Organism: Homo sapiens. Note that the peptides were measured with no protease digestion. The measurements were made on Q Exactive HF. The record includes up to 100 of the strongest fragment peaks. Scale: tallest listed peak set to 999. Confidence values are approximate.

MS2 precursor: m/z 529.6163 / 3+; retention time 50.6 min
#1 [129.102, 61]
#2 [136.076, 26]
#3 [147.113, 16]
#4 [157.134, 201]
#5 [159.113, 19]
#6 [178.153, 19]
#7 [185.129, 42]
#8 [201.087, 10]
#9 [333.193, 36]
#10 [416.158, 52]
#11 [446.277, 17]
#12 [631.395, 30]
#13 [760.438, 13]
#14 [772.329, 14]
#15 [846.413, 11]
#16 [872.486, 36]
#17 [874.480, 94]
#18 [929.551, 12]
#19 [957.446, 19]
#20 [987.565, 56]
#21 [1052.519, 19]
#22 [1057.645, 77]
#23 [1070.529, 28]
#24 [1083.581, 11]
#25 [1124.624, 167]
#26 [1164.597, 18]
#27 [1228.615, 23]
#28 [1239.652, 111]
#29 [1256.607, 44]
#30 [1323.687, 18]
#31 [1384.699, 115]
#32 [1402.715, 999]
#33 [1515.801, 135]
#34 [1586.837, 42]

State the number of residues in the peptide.
It contains 13 residues.

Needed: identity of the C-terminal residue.
That is lysine (K).

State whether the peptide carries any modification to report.
No modifications to list.

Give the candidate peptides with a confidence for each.
AIYDHINEGKLWK 99%

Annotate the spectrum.
129.102 [y1-H2O+]; 136.076 [immonium Y]; 147.113 [y1+]; 157.134 [a2+]; 185.129 [b2+]; 333.193 [y2+]; 416.158 [internal-YDH]; 446.277 [y3+]; 631.395 [y5+]; 760.438 [y6+]; 874.480 [y7+]; 987.565 [y8+]; 1124.624 [y9+]; 1239.652 [y10+]; 1384.699 [y11-H2O+]; 1402.715 [y11+]; 1515.801 [y12+]; 1586.837 [precursor+]

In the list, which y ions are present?
y1, y2, y3, y5, y6, y7, y8, y9, y10, y11 and y12.

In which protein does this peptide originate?
Cytochrome b-c1 complex subunit 9 (UQCR10, Q9UDW1), residues 42 to 54.